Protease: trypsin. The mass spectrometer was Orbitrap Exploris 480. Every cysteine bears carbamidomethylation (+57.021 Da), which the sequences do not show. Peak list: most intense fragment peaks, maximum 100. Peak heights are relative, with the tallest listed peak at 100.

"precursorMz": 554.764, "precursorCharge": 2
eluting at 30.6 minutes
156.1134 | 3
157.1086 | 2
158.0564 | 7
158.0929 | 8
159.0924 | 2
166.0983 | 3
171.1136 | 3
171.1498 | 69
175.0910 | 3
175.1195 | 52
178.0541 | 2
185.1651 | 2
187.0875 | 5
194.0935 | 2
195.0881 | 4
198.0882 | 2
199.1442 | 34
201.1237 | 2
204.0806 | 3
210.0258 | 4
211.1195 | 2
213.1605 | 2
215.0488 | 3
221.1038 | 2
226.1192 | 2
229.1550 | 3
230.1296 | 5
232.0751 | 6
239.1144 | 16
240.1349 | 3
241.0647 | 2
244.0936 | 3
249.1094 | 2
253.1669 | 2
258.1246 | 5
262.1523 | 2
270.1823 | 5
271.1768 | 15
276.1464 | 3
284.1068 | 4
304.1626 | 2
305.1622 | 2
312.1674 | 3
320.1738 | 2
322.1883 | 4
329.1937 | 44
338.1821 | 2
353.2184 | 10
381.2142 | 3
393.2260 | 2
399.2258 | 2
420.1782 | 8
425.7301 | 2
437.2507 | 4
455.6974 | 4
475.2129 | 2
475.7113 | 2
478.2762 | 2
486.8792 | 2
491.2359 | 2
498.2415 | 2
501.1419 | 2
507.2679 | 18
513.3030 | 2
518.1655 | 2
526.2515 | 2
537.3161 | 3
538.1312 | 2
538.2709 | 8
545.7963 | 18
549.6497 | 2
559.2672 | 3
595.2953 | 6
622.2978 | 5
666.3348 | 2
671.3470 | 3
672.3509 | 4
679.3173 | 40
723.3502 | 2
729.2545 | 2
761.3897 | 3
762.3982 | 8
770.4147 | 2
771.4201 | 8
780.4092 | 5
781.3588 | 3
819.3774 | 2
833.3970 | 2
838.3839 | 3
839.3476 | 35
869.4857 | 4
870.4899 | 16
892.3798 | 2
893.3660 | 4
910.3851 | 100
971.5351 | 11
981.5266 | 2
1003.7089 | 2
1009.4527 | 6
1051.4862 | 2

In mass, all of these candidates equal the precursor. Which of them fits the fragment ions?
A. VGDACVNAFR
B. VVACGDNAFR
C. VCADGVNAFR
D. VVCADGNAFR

B (VVACGDNAFR). Matching the b and y ions to the spectrum gives 5 for A, 13 for B, 5 for C and 9 for D.

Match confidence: 0.99
Peak assignments: {"y8": 910.3851, "a2": 171.1498, "y1": 175.1195, "y6": 679.3173, "y7": 839.3476, "b2": 199.1442, "y4": 507.2679, "y1-NH3": 158.0929, "y7++": 420.1782, "y9": 1009.4527, "AC internal": 232.0751, "b3": 270.1823, "y5": 622.2978, "y8++": 455.6974, "y2": 322.1883, "y8-NH3": 893.3660, "AC-CO internal": 204.0806, "VA internal": 171.1136, "y8-H2O": 892.3798, "y2-NH3": 305.1622, "y3": 393.2260, "y1-H2O": 157.1086}